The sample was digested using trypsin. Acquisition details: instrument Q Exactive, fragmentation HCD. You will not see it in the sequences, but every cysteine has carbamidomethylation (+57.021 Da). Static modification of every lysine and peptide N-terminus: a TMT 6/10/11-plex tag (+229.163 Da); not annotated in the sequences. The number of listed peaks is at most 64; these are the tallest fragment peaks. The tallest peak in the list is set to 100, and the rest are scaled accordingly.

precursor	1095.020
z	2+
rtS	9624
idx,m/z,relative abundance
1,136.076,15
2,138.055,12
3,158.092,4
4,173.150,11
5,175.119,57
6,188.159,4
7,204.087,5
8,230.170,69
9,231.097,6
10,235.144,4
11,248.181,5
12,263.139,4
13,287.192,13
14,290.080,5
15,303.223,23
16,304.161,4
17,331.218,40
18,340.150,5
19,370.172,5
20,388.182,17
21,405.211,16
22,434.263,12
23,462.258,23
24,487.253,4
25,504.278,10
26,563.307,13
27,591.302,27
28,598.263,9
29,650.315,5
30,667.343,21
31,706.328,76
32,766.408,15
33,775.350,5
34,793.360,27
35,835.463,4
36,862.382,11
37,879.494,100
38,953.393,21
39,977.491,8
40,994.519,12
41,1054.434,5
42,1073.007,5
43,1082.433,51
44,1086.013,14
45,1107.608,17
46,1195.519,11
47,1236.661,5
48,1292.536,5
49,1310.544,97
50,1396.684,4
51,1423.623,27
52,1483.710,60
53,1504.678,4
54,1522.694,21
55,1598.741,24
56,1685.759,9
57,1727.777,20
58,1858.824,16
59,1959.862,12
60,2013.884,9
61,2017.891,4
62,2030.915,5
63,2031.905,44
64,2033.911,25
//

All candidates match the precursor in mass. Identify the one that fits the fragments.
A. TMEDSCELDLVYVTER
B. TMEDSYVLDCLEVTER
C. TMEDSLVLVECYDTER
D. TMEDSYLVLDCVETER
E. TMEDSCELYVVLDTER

A (TMEDSCELDLVYVTER). b and y ions matched in the spectrum: 26 for A, 15 for B, 13 for C, 13 for D and 19 for E.

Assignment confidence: 0.99
Interpreted peaks: y1 at 175.119, y2 at 304.161, y3 at 405.211, y4 at 504.278, y5 at 667.343, y6 at 766.408, y7 at 879.494, y8 at 994.519, y9 at 1107.608, y11 at 1396.684, y12 at 1483.710, y13 at 1598.741, y14 at 1727.777, y15 at 1858.824, b1 at 331.218, b2 at 462.258, b3 at 591.302, b4 at 706.328, b5 at 793.360, b6 at 953.393, b7 at 1082.433, b8 at 1195.519, b9 at 1310.544, b10 at 1423.623, b11 at 1522.694, b12 at 1685.759, y1-17 at 158.092, y3-17 at 388.182, y4-17 at 487.253, y5-17 at 650.315, y8-17 at 977.491, b5-18 at 775.350, b9-18 at 1292.536, b11-18 at 1504.678, a1 at 303.223, a2 at 434.263, a3 at 563.307, a7 at 1054.434, precursor-18^2 at 1086.013, int TE at 231.097, int VY-28 at 235.144, int VY at 263.139, int CE at 290.080, Imm-Y at 136.076, intact tag at 230.170